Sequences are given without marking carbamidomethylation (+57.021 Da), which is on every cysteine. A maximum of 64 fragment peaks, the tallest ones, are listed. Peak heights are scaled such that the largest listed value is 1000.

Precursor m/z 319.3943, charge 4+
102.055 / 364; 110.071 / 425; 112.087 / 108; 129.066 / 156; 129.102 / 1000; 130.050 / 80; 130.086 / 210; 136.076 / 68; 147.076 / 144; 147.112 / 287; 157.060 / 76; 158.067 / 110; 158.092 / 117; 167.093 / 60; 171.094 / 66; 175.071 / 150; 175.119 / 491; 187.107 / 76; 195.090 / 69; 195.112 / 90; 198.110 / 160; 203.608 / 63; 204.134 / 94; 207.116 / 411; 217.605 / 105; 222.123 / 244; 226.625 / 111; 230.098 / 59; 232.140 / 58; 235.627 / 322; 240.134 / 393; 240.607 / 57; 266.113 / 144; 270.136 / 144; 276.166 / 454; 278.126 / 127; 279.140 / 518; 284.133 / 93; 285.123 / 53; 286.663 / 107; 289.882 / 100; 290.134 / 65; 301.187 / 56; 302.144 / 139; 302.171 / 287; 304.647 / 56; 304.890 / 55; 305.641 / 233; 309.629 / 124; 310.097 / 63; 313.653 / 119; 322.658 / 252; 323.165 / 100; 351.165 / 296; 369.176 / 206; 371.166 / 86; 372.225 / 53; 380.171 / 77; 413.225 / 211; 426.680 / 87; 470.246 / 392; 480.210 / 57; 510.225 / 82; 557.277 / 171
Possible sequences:
- EKEEDSSGHTR [99%]
Calculated monoisotopic mass: 1273.5535 Da; Mass error: -4.2 ppm; Cleavages seen: 7 of 10; From protein: DNA mismatch repair protein Msh6 (MSH6, P52701); Protein positions: 544-554; Taxon: Homo sapiens; Order not fixed by the main ion series: E1-E4
Matched peaks:
a1: 102.06
imm. H: 110.07
imm. R-NH3: 112.09
internal-SS-CO: 147.08
internal-SS-H2O: 157.06
y1-NH3: 158.09
internal-SS: 175.07
y1: 175.12
y3-H2O 2+: 198.11
y3 2+: 207.12
y4 2+: 235.63
b2-H2O: 240.13
y5-H2O 2+: 270.14
y2: 276.17
y5 2+: 279.14
y6-H2O 2+: 313.65
y6 2+: 322.66
b3-H2O: 369.18
y7-H2O 2+: 371.17
y7 2+: 380.17
y3: 413.23
y4: 470.25
y5: 557.28

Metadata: In terms of species, the sample is from Homo sapiens. Proteins were proteolysed with trypsin. Ions fragmented via HCD.